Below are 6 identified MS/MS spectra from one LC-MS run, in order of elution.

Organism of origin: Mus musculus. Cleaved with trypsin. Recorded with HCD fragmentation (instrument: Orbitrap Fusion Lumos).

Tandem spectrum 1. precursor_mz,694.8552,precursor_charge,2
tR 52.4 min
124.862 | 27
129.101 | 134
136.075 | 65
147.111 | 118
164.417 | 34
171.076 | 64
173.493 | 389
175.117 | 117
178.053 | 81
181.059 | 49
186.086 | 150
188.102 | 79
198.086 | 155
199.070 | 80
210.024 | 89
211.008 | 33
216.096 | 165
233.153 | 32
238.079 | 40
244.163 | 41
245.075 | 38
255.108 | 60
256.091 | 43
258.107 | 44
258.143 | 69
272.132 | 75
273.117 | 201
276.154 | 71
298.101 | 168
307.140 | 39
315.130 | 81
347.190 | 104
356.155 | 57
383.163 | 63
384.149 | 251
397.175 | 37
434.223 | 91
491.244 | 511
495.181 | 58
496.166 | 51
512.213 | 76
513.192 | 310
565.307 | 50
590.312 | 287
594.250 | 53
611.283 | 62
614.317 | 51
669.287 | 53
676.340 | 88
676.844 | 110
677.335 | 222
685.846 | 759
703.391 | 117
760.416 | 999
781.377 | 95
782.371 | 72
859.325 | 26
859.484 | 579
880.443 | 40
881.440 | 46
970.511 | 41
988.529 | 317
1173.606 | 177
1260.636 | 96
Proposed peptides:
  QSGQEVGLVGSAEK | very high
Labelled peaks: 129.101 (y1-H2O), 147.111 (y1), 186.086 (GQ internal), 188.102 (a2), 198.086 (b2-H2O), 199.070 (b2-NH3), 216.096 (b2), 255.108 (b3-H2O), 256.091 (b3-NH3), 258.107 (QE internal), 258.143 (y2-H2O), 273.117 (b3), 276.154 (y2), 315.130 (GQE internal), 347.190 (y3), 383.163 (b4-H2O), 384.149 (b4-NH3), 434.223 (y4), 491.244 (y5), 512.213 (b5-H2O), 513.192 (b5-NH3), 590.312 (y6), 685.846 (parent-H2O^2), 703.391 (y7), 760.416 (y8), 781.377 (b8-H2O), 782.371 (b8-NH3), 859.484 (y9), 880.443 (b9-H2O), 881.440 (b9-NH3), 970.511 (y10-H2O), 988.529 (y10), 1173.606 (y12), 1260.636 (y13)

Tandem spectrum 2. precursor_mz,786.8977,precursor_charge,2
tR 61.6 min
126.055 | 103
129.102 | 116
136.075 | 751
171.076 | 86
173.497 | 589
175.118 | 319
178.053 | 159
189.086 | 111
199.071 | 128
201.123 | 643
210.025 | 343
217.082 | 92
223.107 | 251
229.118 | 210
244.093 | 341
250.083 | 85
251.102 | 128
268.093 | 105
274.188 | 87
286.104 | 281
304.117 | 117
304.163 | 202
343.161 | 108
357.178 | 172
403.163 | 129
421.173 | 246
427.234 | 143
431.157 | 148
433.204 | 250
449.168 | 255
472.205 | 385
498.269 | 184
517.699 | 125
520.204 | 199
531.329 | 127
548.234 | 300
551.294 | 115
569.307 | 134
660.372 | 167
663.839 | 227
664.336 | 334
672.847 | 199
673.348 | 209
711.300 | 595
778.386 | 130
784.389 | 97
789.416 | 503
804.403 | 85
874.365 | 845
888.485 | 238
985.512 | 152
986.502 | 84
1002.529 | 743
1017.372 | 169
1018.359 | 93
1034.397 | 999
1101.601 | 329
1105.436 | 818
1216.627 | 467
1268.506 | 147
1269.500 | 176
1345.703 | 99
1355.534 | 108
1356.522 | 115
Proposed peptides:
  DIQDVNVEEEKVR | very high
Labelled peaks: 175.118 (y1), 201.123 (a2), 229.118 (b2), 274.188 (y2), 343.161 (QDV internal), 357.178 (b3), 472.205 (b4), 531.329 (y4), 660.372 (y5), 663.839 (y11-H2O^2), 664.336 (y11-NH3^2), 672.847 (y11^2), 673.348 (y11^2 isotope), 778.386 (parent-NH3^2), 784.389 (b7), 789.416 (y6), 888.485 (y7), 985.512 (y8-NH3), 1002.529 (y8), 1101.601 (y9), 1216.627 (y10)
Probably mixed in: ESSYAC[+57.0215]YYDEER (2+, m/z 786.30): 217.082 (b2), 304.117 (b3), 304.163 (y2), 433.204 (y3), 548.234 (y4), 711.300 (y5), 874.365 (y6), 1034.397 (y7), 1105.436 (y8), 1355.534 (y10)

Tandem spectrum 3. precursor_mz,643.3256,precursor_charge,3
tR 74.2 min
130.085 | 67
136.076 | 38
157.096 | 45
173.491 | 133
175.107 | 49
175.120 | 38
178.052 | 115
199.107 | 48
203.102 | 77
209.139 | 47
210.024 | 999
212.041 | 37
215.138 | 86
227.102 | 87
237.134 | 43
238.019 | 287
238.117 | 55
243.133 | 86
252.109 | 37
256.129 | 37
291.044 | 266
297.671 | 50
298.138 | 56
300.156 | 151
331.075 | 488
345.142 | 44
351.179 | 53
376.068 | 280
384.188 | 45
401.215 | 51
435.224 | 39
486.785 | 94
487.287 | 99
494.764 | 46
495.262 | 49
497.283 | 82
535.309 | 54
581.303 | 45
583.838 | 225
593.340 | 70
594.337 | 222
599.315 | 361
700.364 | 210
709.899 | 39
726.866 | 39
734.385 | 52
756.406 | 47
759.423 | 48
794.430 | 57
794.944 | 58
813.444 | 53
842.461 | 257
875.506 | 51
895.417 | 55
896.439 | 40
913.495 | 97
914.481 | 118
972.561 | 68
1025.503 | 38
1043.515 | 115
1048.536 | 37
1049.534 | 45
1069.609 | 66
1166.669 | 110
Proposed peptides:
  TTPSAPAASTETLTPTPER | high
Labelled peaks: 175.107 (a2), 175.120 (y1), 203.102 (b2), 300.156 (b3), 384.188 (y3-NH3), 401.215 (y3), 581.303 (y5-H2O), 599.315 (y5), 700.364 (y6), 726.866 (y14-H2O^2), 813.444 (y7), 914.481 (y8)

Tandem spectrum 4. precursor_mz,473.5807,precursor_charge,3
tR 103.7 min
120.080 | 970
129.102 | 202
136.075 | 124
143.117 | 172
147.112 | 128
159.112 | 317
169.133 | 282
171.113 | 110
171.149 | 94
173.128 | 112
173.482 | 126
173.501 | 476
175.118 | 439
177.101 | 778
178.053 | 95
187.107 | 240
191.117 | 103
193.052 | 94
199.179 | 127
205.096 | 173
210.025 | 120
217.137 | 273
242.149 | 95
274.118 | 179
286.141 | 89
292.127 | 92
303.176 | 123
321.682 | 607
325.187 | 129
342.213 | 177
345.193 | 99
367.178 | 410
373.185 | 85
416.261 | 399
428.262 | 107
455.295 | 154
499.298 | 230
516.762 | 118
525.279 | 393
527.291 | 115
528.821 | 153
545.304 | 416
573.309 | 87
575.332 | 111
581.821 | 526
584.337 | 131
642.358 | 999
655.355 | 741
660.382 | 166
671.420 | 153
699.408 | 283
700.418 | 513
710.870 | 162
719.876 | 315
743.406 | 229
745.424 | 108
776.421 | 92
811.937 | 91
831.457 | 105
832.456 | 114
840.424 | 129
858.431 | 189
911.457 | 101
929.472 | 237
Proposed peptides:
  GFSVVADTPELQR | very high
Labelled peaks: 120.080 (immonium F), 143.117 (VA-CO internal), 159.112 (SV-CO internal), 171.113 (VA internal), 175.118 (y1), 177.101 (a2), 187.107 (SV internal), 205.096 (b2), 242.149 (LQ internal), 274.118 (b3-H2O), 286.141 (VAD internal), 292.127 (b3), 303.176 (y2), 321.682 (y5^2), 373.185 (b4-H2O), 416.261 (y3), 527.291 (y4-H2O), 545.304 (y4), 642.358 (y5), 743.406 (y6), 840.424 (y7-H2O), 858.431 (y7), 911.457 (y8-H2O), 929.472 (y8)

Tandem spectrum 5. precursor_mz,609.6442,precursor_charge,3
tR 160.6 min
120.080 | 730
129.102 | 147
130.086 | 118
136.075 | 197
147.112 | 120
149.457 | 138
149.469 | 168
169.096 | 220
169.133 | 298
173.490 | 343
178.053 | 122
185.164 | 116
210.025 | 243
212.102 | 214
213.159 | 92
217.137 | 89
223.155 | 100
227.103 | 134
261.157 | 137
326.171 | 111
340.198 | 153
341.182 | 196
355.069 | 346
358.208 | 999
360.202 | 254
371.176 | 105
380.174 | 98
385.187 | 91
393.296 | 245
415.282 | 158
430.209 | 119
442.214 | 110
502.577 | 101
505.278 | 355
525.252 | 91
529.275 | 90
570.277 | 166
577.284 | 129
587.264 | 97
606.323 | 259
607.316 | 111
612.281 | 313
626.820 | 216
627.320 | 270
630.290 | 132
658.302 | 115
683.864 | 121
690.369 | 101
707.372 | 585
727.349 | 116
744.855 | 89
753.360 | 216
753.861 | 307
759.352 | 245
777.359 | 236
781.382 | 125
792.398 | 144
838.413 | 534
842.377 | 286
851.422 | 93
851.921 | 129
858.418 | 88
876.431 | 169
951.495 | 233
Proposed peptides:
  PAMAATSFVLMTTFPNK | high
Labelled peaks: 120.080 (immonium F), 129.102 (y1-H2O), 130.086 (y1-NH3), 147.112 (y1), 169.096 (b2), 185.164 (VL-CO internal), 212.102 (PN internal), 213.159 (VL internal), 261.157 (y2), 340.198 (y3-H2O), 341.182 (y3-NH3), 358.208 (y3), 371.176 (b4), 442.214 (b5), 505.278 (y4), 525.252 (b6-H2O), 606.323 (y5), 612.281 (b7-H2O), 630.290 (b7), 707.372 (y6), 759.352 (b8-H2O), 777.359 (b8), 838.413 (y7), 858.418 (b9-H2O), 876.431 (b9), 951.495 (y8)

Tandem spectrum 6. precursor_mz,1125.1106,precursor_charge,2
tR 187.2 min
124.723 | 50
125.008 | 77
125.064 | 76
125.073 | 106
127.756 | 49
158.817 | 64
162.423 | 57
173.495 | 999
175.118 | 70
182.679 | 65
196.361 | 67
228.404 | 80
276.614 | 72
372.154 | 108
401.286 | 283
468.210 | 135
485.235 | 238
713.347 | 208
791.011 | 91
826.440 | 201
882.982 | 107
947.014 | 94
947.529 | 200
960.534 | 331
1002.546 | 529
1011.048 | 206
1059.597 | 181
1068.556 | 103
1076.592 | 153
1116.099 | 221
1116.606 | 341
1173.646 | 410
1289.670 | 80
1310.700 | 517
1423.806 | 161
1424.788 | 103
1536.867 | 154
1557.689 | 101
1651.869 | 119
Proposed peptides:
  IDQGAIDLLHNVTELTDLLR | very high
Labelled peaks: 175.118 (y1), 401.286 (y3), 468.210 (b5-NH3), 485.235 (b5), 713.347 (b7), 826.440 (b8), 882.982 (y15^2), 947.014 (y17^2), 960.534 (y8), 1002.546 (y18-NH3^2), 1011.048 (y18^2), 1059.597 (y9), 1068.556 (y19^2), 1076.592 (b10), 1116.099 (parent-H2O^2), 1116.606 (parent-NH3^2), 1173.646 (y10), 1289.670 (b12), 1310.700 (y11), 1423.806 (y12), 1536.867 (y13), 1651.869 (y14)